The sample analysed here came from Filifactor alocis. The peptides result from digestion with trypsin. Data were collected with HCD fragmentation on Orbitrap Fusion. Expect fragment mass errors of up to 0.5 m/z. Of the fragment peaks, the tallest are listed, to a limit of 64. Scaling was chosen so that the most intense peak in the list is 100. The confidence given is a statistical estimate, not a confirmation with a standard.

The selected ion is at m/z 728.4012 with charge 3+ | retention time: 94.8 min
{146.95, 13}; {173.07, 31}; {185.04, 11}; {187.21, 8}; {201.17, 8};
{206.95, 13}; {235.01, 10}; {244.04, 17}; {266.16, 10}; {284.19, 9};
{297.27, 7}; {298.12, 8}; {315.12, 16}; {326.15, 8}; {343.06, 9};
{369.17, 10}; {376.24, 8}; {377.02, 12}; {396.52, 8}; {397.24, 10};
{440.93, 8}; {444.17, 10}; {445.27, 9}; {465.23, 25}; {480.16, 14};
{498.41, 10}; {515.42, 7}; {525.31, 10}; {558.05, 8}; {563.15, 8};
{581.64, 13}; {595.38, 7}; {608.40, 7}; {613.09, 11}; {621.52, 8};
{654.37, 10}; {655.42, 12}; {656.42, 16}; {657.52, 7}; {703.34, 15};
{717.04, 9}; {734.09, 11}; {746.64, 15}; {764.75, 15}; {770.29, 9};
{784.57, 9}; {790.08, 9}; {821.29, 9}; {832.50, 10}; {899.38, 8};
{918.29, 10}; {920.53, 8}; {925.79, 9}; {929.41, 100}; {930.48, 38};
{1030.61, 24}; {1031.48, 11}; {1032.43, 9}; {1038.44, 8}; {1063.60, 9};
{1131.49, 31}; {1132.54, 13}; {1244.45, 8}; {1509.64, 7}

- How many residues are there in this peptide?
  Residue count: 20.

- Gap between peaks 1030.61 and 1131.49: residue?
  gap=100.88; residue=threonine (T); residue mass=101.05

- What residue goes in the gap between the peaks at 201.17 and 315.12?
  A gap of 113.95 fits asparagine (N), residue mass 114.04.

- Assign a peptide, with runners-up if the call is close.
  SLNEVIPSVLTTPESLDLQK (very strong)

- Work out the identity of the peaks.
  {"146.95": "y1+", "703.34": "y6+", "929.41": "y8+", "465.23": "y8++", "1030.61": "y9+", "1131.49": "y10+", "764.75": "y14++", "821.29": "y15++", "201.17": "b2+", "315.12": "b3+", "444.17": "b4+", "656.42": "b6+", "784.57": "b15++", "298.12": "b3-NH3+", "525.31": "b5-H2O+", "173.07": "a2+", "657.52": "b6+ M+1", "930.48": "y8+ M+1", "1031.48": "y9+ M+1", "1132.54": "y10+ M+1"}

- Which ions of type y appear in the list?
  y1, y6, y8, y9, y10, y14 and y15.

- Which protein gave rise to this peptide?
  UDP-N-acetylmuramoyl-L-alanyl-D-glutamate--2, 6-diaminopimelate ligase (murE, D6GSN8), residues 141 to 160.

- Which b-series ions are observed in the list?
  b2, b3, b4, b6 and b15.

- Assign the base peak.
  Peak m/z 929.41 -> y8+: the last 8 residues (PESLDLQK), charge 1+.